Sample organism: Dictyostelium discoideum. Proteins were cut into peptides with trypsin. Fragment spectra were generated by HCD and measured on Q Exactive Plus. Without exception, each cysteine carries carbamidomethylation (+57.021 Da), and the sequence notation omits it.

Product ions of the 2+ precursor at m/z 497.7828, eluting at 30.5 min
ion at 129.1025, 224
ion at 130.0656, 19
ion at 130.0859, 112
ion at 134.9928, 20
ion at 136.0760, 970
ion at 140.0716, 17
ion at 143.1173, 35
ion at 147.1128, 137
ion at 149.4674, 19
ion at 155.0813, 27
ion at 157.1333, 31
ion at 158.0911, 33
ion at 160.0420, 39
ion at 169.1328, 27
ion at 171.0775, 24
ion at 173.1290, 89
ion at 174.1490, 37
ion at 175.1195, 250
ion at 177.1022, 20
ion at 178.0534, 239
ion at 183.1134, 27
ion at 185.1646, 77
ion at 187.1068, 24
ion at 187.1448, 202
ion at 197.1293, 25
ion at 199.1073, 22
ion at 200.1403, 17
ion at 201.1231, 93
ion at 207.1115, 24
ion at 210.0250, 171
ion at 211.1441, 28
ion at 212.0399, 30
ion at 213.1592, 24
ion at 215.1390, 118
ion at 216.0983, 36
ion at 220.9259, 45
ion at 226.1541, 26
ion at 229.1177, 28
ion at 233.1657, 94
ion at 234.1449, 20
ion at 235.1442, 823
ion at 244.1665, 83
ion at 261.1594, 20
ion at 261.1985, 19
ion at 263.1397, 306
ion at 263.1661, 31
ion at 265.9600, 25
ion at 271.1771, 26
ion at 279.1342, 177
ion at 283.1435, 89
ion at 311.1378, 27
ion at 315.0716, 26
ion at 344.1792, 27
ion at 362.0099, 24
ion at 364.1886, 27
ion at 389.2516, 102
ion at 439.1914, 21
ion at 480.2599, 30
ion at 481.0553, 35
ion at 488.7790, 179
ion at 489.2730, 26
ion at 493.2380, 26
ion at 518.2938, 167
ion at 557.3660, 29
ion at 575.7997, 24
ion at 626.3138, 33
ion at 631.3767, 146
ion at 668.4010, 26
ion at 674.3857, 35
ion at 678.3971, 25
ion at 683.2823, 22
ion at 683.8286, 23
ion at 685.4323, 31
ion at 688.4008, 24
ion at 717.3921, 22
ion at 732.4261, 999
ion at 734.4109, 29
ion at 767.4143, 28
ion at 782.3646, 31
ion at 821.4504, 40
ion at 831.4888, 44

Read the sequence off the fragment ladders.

Neutral mass 993.551 Da (precursor m/z 497.7828, 2+).

y series, C-terminal end first, starting from the mass of water plus a proton (19.018):
y1 175.1195: +156.1017 = R
y3 389.2516: +214.1321 = a gap consistent with L/I + T
y4 518.2938: +129.0422 = E
y5 631.3767: +113.0829 = L/I
y6 732.4261: +101.0494 = T
y7 831.4888: +99.0627 = V
From the last y ion up to MH+: 163.07 = Y

The b series is read from the N-terminus and starts from a proton (1.007):
b2 263.1397: +262.1324 = a gap consistent with V + Y
b3 364.1886: +101.0489 = T

That gives YVTLE[214.1321 Da]R; these steps do not settle the rest. Leu and Ile weigh the same, so both are written L.

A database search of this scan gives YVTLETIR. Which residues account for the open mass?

214.1321 Da is TI, whose residues add up to 214.132.
Whole peptide: calculated 993.549 Da, measured 993.551.

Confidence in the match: 99%
Peak assignments:
  136.08 imm(Y)
  158.09 y1-NH3
  173.13 internal-VT-CO
  175.12 y1
  183.11 internal-VT-H2O
  187.14 internal-TL-CO
  197.13 internal-TL-H2O
  201.12 internal-VT
  215.14 internal-TL
  235.14 a2
  263.14 b2
  271.18 y2-NH3
  344.18 internal-TLE
  364.19 b3
  389.25 y3
  488.78 prec-H2O 2+
  489.27 prec-NH3 2+
  518.29 y4
  631.38 y5
  732.43 y6
  831.49 y7